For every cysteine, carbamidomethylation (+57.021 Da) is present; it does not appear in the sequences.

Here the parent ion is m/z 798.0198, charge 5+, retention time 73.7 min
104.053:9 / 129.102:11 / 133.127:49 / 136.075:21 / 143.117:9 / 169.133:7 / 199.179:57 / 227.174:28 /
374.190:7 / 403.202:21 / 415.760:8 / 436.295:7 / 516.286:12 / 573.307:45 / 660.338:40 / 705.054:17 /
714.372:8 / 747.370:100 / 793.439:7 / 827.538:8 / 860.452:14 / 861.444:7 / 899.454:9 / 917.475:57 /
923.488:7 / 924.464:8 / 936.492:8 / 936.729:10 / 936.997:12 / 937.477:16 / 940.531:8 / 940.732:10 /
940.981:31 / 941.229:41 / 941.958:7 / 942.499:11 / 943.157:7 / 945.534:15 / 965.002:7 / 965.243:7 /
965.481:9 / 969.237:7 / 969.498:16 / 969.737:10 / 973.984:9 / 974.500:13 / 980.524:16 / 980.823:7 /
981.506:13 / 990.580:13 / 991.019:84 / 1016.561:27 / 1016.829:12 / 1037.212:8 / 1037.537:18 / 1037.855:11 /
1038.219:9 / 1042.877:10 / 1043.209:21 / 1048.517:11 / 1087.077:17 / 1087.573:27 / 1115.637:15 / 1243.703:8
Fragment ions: {"403.202": "y3 +NNR", "516.286": "y4 +I", "573.307": "y5 +G", "660.338": "y6 +S", "747.370": "y7 +S", "374.190": "y7++", "860.452": "y8 +I", "917.475": "y9 +G", "1048.517": "y10 +M", "714.372": "y20+++", "227.174": "b2 +IL", "923.488": "b17++", "1037.537": "b19++ +DI", "1087.077": "b20++ +V", "1042.877": "b29+++", "199.179": "a2", "104.053": "imm M", "1043.209": "b29+++ isotope", "1087.573": "b20++ isotope"}
Putative IDs: {"ILSDGQVKVPLDDLTNHDIVKPVVNNNMGISSGINNR": "fairly confident, 90%"}
Modifications: none
Molecular formula: C170H285N51O57S
Matched intensity: 44%
Protein: Rho GTPase-activating protein 11A (ARHGAP11A, Q6P4F7)
Protein positions: 952-988
Protein's organism: Homo sapiens
Neutral mass: 3985.063 Da
Residues the ladder does not order: S3-H17, D18-I19, K21-N27, N35-R37

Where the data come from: The sample was prepared from Homo sapiens. Experimental condition: extract: whole proteome; method: triplex SILAC (light/medium/heavy), basic reversed-phase fractionation, Q Exactive; silac mix: light lenalidomide 1 uM, medium lenalidomide 10 uM, heavy DMSO; fraction: 23. Enzymatic digestion was performed using trypsin. The fragments were produced by HCD.